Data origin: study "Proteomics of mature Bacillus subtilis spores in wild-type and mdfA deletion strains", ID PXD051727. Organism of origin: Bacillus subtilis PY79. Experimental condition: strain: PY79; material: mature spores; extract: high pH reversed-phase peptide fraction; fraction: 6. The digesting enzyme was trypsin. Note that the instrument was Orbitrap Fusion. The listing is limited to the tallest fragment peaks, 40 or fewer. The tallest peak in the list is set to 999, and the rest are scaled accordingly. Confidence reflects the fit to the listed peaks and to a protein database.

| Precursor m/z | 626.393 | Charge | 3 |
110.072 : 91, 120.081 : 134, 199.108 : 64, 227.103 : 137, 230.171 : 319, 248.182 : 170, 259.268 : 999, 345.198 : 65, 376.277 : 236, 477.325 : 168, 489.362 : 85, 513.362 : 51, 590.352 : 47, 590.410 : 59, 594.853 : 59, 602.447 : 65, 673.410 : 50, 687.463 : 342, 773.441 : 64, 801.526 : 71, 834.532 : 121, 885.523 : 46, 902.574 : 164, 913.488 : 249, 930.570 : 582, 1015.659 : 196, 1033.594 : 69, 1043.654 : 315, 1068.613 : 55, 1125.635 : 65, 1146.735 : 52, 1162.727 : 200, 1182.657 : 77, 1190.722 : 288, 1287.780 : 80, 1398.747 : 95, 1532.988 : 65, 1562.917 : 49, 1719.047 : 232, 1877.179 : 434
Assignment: [TMT6plex]-DVK[TMT6plex]EIFPITK[TMT6plex] (confidence 99%)
Mods: a TMT 6/10/11-plex tag on the N-terminus, a TMT 6/10/11-plex tag on K3 and a TMT 6/10/11-plex tag on K10 | Elemental formula: C80[13C]12H152N15[15N]3O22 | Monoisotopic mass: 1876.1642 Da | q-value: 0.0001 | From protein: Polyamine aminopropyltransferase (speE, P70998) | Residues: 206-215 | Observed mass: 1876.157 Da | Order not shown by the fragments: V2-K3
Assigned peaks: y1 376.277, y2 477.325, y3 590.410, y4 687.463, y5 834.532, y9 1532.988, b1 345.198, b3 801.526, b4 930.570, b5 1043.654, b6 1190.722, b7 1287.780, a4 902.574, a5 1015.659, a6 1162.727, precursor 1877.179, immonium F 120.081, intact tag 230.171